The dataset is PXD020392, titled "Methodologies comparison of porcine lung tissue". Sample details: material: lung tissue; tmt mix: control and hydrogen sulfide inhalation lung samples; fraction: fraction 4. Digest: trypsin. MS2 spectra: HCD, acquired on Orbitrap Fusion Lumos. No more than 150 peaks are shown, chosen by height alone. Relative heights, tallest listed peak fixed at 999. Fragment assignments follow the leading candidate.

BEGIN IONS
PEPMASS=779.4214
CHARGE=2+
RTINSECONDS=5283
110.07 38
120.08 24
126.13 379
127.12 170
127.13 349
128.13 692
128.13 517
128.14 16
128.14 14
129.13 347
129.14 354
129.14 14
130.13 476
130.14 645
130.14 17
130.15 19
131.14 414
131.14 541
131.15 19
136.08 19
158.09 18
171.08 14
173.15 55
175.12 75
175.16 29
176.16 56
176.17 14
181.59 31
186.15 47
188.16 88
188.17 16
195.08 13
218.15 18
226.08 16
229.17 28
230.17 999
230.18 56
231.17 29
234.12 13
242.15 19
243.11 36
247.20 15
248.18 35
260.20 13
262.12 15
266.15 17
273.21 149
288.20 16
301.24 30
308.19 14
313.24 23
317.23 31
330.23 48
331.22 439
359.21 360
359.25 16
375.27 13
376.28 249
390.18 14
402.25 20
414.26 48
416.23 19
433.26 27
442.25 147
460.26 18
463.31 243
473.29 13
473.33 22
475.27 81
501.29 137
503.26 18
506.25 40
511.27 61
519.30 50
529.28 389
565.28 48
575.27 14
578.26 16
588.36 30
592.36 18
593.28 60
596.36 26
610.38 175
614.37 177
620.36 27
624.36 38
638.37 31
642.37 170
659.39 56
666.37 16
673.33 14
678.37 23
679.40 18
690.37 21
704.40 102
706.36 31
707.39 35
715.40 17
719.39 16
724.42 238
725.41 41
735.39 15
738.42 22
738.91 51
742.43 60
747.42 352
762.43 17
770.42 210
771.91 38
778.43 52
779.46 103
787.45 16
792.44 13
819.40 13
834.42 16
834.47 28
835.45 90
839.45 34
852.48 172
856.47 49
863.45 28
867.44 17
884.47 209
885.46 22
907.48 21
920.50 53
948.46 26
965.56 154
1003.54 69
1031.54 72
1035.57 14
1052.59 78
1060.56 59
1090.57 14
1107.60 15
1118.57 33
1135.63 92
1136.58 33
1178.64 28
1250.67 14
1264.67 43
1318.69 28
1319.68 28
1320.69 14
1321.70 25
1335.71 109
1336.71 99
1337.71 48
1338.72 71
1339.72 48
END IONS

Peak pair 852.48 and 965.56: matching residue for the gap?
Gap 113.08: leucine or isoleucine (L/I), residue mass 113.08.

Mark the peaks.
y1 +K[TMT6plex] (376.28); y2 +S (463.31); y3 +F (610.38); y4 +N (724.42); y5 +Q (852.48); y6 +I (965.56); y7 +S (1052.59); b1 +[TMT6plex]-E (359.21); b2 +M[Oxidation] (506.25); b3 +S (593.28); b4 +I (706.36); b5 +Q (834.42); b6 +N (948.46); y1-NH3 (359.25); y3-H2O (592.36); y4-NH3 (707.39); y5-H2O (834.47); y5-NH3 (835.45); y7-NH3 (1035.57); y8-CH4SO (1135.63); b2-CH4SO (442.25); b3-CH4SO (529.28); b3-H2O (575.27); b4-CH4SO (642.37); b5-CH4SO (770.42); b6-CH4SO (884.47); b7-CH4SO (1031.54); b8-CH4SO (1118.57); a1 (331.22); a3 (565.28); a4 (678.37); precursor-CH4SO 2+ (747.42); int(QNF) (390.18); int(IQNF) (503.26); Imm-F (120.08); intact tag (230.17); reporter ion (126.13); reporter ion (127.12); reporter ion (127.13); reporter ion (128.13); reporter ion (128.13); reporter ion (128.14); reporter ion (128.14); reporter ion (129.13); reporter ion (129.14); reporter ion (129.14); reporter ion (130.13); reporter ion (130.14); reporter ion (130.14); reporter ion (130.15); reporter ion (131.14); reporter ion (131.14); reporter ion (131.15); intact tag M+1 (231.17)

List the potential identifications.
[TMT6plex]-EM[Oxidation]SIQNFSK[TMT6plex]
Estimated confidence: 99%

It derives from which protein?
CD34 molecule (CD34, A0A8D1HHP8), residues 285 to 293 (other genes whose proteins hold it: 5).

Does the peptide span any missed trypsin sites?
None.